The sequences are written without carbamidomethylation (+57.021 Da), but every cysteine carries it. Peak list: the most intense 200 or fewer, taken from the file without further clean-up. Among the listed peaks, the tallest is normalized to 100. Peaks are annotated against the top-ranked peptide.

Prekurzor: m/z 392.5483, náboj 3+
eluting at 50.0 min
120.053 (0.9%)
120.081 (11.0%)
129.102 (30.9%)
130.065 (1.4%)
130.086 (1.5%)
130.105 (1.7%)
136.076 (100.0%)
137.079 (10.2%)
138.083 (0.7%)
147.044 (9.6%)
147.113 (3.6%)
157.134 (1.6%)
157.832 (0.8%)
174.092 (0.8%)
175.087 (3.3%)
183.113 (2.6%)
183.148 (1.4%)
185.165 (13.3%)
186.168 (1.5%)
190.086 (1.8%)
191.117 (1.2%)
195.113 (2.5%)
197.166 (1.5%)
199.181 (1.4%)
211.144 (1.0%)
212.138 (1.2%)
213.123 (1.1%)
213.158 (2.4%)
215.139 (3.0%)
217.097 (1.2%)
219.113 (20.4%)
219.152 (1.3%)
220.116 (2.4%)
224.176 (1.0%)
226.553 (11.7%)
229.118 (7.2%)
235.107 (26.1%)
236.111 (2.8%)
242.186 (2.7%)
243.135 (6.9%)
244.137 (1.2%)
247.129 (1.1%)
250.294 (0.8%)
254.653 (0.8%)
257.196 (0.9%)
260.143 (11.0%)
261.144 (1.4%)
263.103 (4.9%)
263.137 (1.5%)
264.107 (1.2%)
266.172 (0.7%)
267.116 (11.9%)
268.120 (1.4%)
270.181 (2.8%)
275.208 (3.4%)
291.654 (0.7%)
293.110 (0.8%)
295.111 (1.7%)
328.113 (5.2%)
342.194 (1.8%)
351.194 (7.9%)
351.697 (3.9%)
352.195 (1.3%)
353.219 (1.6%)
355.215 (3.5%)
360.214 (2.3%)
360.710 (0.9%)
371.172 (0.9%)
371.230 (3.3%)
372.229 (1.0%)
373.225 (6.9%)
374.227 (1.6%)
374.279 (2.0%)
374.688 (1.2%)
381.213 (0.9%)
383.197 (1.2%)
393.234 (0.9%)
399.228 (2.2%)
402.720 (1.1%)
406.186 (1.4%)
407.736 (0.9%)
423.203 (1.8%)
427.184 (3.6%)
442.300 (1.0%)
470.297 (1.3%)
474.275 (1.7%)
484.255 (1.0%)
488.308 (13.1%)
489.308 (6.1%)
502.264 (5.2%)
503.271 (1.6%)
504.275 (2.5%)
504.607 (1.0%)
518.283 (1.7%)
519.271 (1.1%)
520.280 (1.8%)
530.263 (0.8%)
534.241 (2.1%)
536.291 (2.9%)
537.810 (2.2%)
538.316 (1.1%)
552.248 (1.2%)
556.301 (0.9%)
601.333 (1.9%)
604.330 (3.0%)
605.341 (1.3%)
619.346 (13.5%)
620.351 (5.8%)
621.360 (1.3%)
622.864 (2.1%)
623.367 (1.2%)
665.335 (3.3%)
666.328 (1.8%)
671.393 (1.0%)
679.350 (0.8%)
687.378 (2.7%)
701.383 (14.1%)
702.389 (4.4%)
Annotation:
147.113 y(1)
275.208 y(2)
374.279 y(3)
604.330 y(5)
701.383 y(6)
351.194 y(6)^2+
407.736 y(7)^2+
263.103 b(2)
129.102 y(1)-H2O
130.086 y(1)-NH3
257.196 y(2)-H2O
399.228 y(7)-NH3^2+
235.107 a(2)
120.081 imm F
130.105 y(1)-H2O isotope
236.111 a(2) isotope
264.107 b(2) isotope
351.697 y(6)^2+ isotope
352.195 y(6)^2+ 2nd isotope
702.389 y(6) isotope
Peptide candidates:
1. DFVLPDDVKK (near certain)
Modifications: none
Intensity explained: 25%
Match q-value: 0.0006
Measured neutral mass: 1174.623 Da
Residues the ladder does not order: D1-F2

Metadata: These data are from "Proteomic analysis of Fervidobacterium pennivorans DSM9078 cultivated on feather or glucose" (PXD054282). The sample analysed here came from Fervidobacterium pennivorans DSM 9078. Experimental condition: strain: DSM 9078; genome: CP003260. Peptides were produced with trypsin as the protease. Run on Orbitrap Exploris 480.